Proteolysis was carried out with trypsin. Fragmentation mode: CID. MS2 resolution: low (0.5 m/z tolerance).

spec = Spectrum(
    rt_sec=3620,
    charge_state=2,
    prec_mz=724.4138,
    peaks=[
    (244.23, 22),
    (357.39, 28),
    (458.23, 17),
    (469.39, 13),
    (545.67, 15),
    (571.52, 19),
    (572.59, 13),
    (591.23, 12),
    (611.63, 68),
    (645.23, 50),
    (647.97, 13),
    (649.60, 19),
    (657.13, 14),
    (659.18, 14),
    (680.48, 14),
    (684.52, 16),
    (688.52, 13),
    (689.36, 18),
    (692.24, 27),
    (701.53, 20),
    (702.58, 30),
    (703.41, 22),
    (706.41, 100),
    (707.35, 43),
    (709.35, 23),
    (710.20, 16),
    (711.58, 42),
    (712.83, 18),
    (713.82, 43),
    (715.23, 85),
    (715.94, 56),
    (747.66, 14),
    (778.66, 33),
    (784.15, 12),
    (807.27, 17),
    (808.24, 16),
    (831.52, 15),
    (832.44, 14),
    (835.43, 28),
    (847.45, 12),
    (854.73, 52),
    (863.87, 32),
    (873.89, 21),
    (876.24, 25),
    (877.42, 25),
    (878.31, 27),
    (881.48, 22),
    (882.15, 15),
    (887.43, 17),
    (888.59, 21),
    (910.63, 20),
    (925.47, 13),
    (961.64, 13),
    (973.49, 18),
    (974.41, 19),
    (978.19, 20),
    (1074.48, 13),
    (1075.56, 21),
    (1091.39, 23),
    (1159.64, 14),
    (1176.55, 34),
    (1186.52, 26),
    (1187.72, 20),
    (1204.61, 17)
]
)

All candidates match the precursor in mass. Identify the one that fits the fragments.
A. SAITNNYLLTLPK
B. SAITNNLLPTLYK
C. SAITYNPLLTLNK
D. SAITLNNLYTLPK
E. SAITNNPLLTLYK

A, which is SAITNNYLLTLPK.

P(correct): 99%
Assigned peaks: y2 or a3 (244.23) | y3 (357.39) | y4 (458.23) | y5 (571.52) | y11++ (645.23) | y6 (684.52) | parent-H2O++ (715.23) | y7 (847.45) | y8 (961.64) | b9-NH3 (973.49) | b10-NH3 (1074.48) | y9 (1075.56) | b10 (1091.39) | y10-NH3 (1159.64) | y10 (1176.55) | b11 (1204.61)